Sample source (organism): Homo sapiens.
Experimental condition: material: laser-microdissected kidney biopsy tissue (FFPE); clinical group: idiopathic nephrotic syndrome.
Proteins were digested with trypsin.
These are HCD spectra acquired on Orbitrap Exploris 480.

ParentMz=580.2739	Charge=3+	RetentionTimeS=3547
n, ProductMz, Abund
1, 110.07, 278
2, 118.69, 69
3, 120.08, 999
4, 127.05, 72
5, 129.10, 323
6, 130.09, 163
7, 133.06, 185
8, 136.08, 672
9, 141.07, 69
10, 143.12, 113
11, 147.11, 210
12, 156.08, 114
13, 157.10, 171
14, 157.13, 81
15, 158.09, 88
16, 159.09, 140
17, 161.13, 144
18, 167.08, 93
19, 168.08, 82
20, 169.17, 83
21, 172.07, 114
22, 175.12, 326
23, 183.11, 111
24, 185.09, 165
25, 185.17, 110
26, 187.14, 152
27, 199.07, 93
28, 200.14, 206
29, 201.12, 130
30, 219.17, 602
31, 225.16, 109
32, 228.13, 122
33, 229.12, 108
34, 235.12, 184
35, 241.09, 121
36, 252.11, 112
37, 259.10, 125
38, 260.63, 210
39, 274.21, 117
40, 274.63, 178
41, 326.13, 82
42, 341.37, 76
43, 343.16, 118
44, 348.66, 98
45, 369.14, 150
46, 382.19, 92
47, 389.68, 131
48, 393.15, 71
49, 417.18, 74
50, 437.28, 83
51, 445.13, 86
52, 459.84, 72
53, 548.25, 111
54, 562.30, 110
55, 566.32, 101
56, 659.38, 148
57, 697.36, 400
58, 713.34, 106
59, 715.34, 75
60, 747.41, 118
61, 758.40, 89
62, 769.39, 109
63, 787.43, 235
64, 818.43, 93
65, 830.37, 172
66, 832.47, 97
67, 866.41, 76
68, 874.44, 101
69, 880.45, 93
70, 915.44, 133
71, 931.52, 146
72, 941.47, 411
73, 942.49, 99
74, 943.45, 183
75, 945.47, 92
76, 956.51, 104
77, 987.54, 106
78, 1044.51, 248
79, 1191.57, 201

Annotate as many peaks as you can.
120.08 = F immonium; 136.08 = Y immonium; 129.10 = y1-H2O+; 110.07 = H immonium; 1044.51 = y9+; 147.11 = y1+; 1191.57 = y10+; 943.45 = y8+; 274.63 = b5++; 830.37 = y7+; 157.10 = a2+; 185.09 = b2+; 130.09 = y1-NH3+; 389.68 = b7-H2O++; 259.10 = internal GNS; 241.09 = internal GNS-H2O; 548.25 = b5+; 713.34 = y12++; 167.08 = b2-H2O+; 715.34 = y6+

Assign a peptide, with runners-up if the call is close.
#1 PSEPHFTLDGNSFYK (secure, 99%)

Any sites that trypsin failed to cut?
There are none.

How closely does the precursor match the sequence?
The theoretical value, m/z 580.2739, yields a relative error of 0.0 ppm.

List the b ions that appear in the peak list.
b2 and b5.